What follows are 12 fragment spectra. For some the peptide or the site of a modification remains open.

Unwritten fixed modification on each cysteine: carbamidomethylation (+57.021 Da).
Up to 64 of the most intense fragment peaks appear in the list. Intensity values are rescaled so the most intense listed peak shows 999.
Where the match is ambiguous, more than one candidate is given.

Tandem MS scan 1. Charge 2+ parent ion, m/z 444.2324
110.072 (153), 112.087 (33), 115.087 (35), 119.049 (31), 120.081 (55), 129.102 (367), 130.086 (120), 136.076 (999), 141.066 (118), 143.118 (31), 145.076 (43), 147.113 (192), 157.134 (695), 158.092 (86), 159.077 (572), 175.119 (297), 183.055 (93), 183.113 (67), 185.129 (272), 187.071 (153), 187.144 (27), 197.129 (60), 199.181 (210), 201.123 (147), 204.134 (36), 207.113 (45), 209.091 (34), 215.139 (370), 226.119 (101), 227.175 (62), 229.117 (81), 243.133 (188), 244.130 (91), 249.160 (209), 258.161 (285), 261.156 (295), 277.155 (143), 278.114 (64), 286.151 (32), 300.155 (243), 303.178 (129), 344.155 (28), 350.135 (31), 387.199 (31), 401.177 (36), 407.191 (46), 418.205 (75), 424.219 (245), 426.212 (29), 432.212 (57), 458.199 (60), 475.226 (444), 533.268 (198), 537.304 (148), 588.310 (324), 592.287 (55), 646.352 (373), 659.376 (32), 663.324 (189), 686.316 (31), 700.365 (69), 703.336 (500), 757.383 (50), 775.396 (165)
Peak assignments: 112.087 imm R-NH3; 157.134 a2; 158.092 y1-NH3; 175.119 y1; 185.129 b2; 286.151 y2-H2O; 300.155 b3; 344.155 y3-NH3; 401.177 y4-NH3; 418.205 y4; 458.199 y5-NH3; 475.226 y5; 588.310 y6; 686.316 y7-NH3; 703.336 y7
Interpretation: ALDLGGGER - 0.90

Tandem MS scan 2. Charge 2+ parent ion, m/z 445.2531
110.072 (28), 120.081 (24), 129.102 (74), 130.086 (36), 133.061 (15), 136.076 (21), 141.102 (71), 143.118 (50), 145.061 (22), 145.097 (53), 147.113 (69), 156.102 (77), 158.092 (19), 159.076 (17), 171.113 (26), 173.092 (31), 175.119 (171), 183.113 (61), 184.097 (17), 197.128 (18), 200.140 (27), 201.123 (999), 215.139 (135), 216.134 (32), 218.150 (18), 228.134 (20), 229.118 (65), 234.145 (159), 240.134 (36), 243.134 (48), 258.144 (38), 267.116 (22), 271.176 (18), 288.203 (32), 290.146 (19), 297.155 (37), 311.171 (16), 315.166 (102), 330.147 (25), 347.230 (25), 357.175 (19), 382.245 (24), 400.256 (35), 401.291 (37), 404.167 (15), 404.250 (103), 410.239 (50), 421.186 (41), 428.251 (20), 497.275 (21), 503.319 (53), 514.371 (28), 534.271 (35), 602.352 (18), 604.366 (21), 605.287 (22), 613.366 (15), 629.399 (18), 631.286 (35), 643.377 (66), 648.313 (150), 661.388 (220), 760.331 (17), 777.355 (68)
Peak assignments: 129.102 y1-H2O; 130.086 y1-NH3; 143.118 internal IG-CO; 147.113 y1; 159.076 internal GT; 171.113 internal IG; 201.123 a2; 216.134 y2-H2O; 229.118 b2; 234.145 y2; 258.144 a3; 315.166 internal GTVG; 347.230 y3; 404.250 y4; 503.319 y5; 604.366 y6; 643.377 y7-H2O; 661.388 y7
Interpretation: DIGTVGISK - 0.99

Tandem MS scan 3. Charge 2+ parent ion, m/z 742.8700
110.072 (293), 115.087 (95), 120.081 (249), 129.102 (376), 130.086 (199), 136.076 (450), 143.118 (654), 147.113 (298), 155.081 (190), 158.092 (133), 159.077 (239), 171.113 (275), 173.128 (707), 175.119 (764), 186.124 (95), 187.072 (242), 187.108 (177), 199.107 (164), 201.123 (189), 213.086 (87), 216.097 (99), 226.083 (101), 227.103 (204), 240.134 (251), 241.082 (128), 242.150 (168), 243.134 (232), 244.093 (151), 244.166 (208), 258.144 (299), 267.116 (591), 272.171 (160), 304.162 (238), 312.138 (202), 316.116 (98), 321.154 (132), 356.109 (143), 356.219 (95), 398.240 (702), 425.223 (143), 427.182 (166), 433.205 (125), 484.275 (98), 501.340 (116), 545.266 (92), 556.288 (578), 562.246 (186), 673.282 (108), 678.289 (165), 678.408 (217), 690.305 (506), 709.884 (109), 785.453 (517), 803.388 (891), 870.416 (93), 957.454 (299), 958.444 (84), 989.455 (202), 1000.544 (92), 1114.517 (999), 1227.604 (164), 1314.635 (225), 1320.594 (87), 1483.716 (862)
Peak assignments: 158.092 y1-NH3; 175.119 y1; 240.134 b2; 304.162 y2; 433.205 y3; 562.246 y4; 673.282 y6-NH3; 690.305 y6; 803.388 y7; 1227.604 y11-H2O
Interpretation: [Gln->pyro-Glu]-QKKDAQLGAEEER - 0.90

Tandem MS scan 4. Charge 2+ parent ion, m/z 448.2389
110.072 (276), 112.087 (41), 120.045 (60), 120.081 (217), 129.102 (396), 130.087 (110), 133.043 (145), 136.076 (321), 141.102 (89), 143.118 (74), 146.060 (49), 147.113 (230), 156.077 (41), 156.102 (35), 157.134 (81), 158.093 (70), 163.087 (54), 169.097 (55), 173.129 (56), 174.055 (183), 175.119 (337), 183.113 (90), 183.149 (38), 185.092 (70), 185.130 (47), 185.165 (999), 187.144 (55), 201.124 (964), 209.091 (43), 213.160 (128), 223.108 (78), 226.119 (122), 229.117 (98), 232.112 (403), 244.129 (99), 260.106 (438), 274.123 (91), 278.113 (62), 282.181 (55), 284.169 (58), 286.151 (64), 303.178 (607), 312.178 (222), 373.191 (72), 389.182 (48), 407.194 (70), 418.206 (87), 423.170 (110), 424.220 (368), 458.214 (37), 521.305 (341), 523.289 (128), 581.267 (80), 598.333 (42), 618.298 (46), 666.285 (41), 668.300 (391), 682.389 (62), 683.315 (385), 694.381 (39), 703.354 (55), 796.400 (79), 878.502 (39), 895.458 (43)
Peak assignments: 129.102 y1-H2O; 130.087 y1-NH3; 133.043 imm C(cam); 136.076 imm Y; 147.113 y1; 185.165 a2; 213.160 b2; 244.129 y2-NH3; 373.191 b3; 407.194 y3-NH3; 423.170 internal CVY; 424.220 y3; 523.289 y4; 666.285 y5-NH3; 683.315 y5; 796.400 y6
Interpretation: VICVYNK - 0.90

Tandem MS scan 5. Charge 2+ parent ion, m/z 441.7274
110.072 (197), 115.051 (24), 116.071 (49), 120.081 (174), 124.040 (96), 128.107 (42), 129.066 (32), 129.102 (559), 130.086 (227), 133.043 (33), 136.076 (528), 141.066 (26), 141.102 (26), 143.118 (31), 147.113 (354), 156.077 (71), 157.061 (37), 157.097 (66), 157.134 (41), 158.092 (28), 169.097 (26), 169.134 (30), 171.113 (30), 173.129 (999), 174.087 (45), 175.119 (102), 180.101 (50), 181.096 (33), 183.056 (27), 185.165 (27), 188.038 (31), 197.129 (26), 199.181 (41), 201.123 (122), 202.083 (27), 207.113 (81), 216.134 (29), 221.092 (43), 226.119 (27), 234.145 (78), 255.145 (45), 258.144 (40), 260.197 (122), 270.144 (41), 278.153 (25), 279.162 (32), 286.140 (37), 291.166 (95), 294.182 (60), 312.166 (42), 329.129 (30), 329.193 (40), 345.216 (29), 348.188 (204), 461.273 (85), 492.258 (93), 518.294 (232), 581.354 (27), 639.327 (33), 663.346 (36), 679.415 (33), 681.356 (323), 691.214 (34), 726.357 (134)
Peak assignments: no assignments
Interpretation: no peptide assigned

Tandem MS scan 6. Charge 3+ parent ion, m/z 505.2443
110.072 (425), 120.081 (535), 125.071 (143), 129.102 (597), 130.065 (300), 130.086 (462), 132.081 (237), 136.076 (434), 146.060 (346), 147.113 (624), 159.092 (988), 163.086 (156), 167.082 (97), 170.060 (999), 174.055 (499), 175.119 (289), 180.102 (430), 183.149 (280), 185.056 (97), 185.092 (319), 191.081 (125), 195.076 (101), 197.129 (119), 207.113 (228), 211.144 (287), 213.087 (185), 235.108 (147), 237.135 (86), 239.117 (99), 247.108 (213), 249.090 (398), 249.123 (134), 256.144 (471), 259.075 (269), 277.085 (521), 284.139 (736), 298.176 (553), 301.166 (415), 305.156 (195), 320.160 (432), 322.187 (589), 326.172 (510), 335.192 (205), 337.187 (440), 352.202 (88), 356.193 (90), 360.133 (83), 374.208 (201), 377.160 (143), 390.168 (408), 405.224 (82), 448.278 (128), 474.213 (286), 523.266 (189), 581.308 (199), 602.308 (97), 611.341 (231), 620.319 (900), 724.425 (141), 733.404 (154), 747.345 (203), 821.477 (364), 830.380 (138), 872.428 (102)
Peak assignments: no assignments
Interpretation: unassigned

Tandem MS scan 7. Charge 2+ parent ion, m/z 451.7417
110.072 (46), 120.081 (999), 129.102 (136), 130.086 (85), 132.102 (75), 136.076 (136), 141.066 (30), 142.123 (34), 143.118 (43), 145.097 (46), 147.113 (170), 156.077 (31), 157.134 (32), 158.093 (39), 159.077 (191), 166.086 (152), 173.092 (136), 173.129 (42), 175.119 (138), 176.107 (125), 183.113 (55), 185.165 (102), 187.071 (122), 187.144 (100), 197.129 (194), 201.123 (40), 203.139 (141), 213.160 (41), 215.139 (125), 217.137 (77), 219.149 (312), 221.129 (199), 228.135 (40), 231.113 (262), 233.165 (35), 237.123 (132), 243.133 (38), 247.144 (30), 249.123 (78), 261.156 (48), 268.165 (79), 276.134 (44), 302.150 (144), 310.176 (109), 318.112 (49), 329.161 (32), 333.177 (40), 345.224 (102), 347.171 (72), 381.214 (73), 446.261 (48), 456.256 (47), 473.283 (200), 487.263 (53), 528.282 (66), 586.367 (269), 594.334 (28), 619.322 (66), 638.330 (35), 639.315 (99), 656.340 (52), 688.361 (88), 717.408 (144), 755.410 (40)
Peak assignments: 120.081 imm F; 129.102 y1-H2O; 130.086 y1-NH3; 136.076 imm Y; 147.113 y1; 219.149 a2; 247.144 b2; 310.176 y2; 347.171 internal QFA; 381.214 y3; 528.282 y4; 639.315 y5-NH3; 656.340 y5; 755.410 y6
Interpretation: FVQFAYK - 0.98

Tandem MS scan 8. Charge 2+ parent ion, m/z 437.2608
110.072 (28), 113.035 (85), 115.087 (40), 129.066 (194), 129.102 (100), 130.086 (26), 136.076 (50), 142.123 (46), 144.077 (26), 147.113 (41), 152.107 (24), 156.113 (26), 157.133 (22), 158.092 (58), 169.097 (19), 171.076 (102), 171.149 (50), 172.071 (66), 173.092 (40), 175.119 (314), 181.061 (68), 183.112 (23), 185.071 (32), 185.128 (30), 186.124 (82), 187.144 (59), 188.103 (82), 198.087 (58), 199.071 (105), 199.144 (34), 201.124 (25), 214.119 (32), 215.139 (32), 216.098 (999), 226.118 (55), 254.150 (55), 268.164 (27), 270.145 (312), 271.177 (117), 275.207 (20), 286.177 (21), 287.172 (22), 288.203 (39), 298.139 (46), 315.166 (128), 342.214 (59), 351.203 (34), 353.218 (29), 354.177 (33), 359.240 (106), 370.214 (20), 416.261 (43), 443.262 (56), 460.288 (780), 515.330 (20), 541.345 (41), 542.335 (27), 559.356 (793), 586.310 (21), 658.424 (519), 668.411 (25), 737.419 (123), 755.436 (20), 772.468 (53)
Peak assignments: 157.133 internal AL-CO; 158.092 y1-NH3; 171.149 internal VV-CO; 173.092 internal TA; 175.119 y1; 183.112 internal VT-H2O; 185.128 internal AL; 186.124 internal NV-CO; 188.103 a2; 198.087 b2-H2O; 199.071 b2-NH3; 199.144 internal VV; 201.124 internal VT; 214.119 internal NV; 216.098 b2; 268.164 internal TAL-H2O; 271.177 y2-NH3; 286.177 internal TAL; 287.172 a3; 288.203 y2; 298.139 b3-NH3; 315.166 b3; 342.214 y3-NH3; 359.240 y3; 443.262 y4-NH3; 460.288 y4; 541.345 y5-H2O; 542.335 y5-NH3; 559.356 y5; 658.424 y6; 755.436 y7-NH3; 772.468 y7
Interpretation: TNVVTALR - 0.99

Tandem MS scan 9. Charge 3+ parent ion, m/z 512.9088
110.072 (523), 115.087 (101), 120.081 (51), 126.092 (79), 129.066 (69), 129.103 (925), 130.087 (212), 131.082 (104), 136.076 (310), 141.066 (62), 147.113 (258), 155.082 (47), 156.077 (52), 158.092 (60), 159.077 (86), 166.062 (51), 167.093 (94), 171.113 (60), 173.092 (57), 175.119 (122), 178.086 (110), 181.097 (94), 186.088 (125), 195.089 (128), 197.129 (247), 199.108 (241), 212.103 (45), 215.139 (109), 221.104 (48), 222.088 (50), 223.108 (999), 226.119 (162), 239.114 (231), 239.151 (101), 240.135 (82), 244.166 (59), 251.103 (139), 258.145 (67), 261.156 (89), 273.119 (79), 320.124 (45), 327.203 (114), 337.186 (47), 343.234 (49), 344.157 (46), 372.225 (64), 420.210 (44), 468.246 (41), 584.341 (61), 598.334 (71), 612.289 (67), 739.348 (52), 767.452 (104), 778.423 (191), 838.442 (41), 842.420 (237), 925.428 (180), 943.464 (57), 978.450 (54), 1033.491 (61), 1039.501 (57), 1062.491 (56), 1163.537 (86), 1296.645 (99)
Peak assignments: 110.072 imm H; 129.103 y1-H2O; 130.087 y1-NH3; 131.082 y2 2+; 136.076 imm Y; 147.113 y1; 223.108 a2; 251.103 b2; 261.156 y2; 273.119 internal SAN; 320.124 b3-H2O; 344.157 internal SANA; 598.334 y5; 778.423 y7-CH4SO; 842.420 y7; 943.464 y8
Interpretation: SYSANATPM[Oxidation]HTVNK - 0.90
Source protein: Golgi-specific brefeldin A-resistance guanine nucleotide exchange factor 1 (LOC118272124, A0A9R0DMM1); Taxon: Spodoptera frugiperda

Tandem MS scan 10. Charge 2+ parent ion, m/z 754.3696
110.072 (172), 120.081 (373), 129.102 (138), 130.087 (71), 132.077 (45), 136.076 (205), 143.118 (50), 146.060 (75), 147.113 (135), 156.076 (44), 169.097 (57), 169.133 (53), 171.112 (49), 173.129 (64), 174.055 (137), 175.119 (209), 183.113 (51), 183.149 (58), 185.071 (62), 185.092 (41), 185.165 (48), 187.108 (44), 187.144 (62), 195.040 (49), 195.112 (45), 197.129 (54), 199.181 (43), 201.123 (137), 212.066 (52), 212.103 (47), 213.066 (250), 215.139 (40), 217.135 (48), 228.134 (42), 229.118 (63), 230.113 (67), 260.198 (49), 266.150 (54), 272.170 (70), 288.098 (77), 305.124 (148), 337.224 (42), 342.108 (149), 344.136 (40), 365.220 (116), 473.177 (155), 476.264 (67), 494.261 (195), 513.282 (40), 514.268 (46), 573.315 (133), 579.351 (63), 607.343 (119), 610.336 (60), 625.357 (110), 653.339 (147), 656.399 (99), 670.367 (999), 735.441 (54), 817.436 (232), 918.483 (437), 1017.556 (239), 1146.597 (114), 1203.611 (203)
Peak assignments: no assignments
Interpretation: unknown

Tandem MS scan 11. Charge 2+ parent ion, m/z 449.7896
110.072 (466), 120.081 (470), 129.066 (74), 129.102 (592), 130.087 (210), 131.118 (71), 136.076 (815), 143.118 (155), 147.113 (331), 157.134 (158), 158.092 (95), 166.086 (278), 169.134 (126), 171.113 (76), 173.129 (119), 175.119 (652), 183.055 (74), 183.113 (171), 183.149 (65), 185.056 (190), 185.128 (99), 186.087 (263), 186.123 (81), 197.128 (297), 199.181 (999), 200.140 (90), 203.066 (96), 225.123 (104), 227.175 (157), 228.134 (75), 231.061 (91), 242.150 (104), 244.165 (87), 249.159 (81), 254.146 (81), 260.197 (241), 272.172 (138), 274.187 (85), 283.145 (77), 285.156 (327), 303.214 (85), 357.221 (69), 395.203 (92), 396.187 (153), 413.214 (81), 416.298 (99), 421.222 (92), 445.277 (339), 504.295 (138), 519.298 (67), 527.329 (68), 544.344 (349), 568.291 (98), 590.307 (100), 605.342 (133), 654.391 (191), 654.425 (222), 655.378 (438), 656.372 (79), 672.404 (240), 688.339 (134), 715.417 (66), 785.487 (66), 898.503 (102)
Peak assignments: 129.102 y1-H2O; 130.087 y1-NH3; 147.113 y1; 199.181 a2; 227.175 b2; 260.197 y2; 285.156 internal QVG; 413.214 internal QVGQ; 445.277 y4; 544.344 y5; 655.378 y6-NH3; 672.404 y6; 785.487 y7
Interpretation: LIQVGQIK - 0.95
Source protein: Isoleucine--tRNA ligase, cytoplasmic (LOC118274277, A0A2H1W1Y2); Taxon: Spodoptera frugiperda

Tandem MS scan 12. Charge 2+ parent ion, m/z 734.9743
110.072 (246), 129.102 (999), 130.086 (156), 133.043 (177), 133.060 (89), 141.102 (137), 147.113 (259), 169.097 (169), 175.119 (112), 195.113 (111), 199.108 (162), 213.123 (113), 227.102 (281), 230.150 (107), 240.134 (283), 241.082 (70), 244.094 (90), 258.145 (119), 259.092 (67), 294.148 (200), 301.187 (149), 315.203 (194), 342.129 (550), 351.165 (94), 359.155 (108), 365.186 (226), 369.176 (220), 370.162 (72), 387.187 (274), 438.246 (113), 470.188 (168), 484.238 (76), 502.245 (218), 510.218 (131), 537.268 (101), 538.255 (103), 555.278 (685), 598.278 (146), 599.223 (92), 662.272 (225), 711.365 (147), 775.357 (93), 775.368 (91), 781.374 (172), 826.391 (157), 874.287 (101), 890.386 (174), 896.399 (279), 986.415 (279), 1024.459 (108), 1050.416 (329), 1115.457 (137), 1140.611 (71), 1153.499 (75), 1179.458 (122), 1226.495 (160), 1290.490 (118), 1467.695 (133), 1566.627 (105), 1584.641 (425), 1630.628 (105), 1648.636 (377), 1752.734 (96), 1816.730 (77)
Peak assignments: no assignments
Interpretation: unidentified

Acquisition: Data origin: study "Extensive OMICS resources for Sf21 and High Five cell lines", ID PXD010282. The study covers Spodoptera frugiperda and Trichoplusia ni. The proteins underwent trypsin digestion. Processing: isotope clusters collapsed and converted to charge 1; other peaks left as measured.